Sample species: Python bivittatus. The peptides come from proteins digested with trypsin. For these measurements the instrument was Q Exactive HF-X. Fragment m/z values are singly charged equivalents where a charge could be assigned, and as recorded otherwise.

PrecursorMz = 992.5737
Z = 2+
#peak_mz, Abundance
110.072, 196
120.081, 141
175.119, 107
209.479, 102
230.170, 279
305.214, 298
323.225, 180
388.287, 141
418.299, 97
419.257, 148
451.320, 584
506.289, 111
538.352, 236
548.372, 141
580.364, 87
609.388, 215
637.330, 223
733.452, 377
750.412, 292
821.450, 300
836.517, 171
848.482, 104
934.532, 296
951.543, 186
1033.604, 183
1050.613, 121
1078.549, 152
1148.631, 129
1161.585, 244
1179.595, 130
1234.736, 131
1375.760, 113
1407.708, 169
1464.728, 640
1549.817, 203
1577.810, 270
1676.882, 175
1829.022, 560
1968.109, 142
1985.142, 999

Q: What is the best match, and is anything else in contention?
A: (tmtpro)-NSMIALVDNLASK(tmtpro) (confidence 99%)

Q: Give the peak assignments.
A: {"451.320": "y1", "538.352": "y2", "609.388": "y3", "836.517": "y5", "951.543": "y6", "1050.613": "y7", "1234.736": "y9", "419.257": "b1", "506.289": "b2", "637.330": "b3", "750.412": "b4", "821.450": "b5", "934.532": "b6", "1033.604": "b7", "1148.631": "b8", "1375.760": "b10", "305.214": "intact tag"}